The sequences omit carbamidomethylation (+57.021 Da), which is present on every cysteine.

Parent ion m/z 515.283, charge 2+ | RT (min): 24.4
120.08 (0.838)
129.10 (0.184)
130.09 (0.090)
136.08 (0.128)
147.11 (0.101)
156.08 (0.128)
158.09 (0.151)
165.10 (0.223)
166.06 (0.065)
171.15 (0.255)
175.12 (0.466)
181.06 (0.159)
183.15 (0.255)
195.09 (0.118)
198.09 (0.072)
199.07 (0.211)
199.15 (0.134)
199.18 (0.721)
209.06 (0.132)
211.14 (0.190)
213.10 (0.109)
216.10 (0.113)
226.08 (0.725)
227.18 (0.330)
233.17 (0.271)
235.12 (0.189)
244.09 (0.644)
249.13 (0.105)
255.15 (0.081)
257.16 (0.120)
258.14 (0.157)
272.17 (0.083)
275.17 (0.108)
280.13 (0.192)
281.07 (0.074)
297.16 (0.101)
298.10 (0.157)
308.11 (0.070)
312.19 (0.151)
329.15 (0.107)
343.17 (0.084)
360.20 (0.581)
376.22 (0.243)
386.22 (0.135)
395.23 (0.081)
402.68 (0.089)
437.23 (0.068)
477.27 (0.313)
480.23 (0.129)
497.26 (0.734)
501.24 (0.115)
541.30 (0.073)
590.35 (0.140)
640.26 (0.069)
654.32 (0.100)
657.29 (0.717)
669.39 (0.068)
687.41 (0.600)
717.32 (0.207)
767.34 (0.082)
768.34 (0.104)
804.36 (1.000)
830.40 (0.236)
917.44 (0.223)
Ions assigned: 129.10 = y1-18, 130.09 = y1-17, 147.11 = y1, 216.10 = a2, 226.08 = b2-18, 244.09 = b2, 257.16 = y2-18, 258.14 = y2-17, 275.17 = y2, 312.19 = internal PLT, 376.22 = y3, 477.27 = y4, 541.30 = internal PLTTQ, 590.35 = y5, 669.39 = y6-18, 687.41 = y6
Best candidate: ENVPLTTQK, 99%
Elemental formula: C44H76N12O16
Intensity explained: 26%
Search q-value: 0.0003
Protein: serine-type D-Ala-D-Ala carboxypeptidase (dacC, B4ET08)
Location: 293-301
Species: Proteus mirabilis
Precursor neutral mass: 1028.551 Da
Stretches of unproven order: E1-N2
Likely co-fragmented peptide: ILFCHGGAR [z=2] - 175.12 = y1, 227.18 = b2, 360.20 = y4, 497.26 = y5, 657.29 = y6, 804.36 = y7, 917.44 = y8

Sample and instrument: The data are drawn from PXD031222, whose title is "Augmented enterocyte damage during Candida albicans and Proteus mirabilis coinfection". The study's record names Candida albicans and Proteus mirabilis HI4320. The sample: strain: HI4320; medium: KBM cell culture medium; treatment: none (unconditioned medium); time: 5 h. The enzyme used for digestion was trypsin. The instrument used was Q Exactive HF.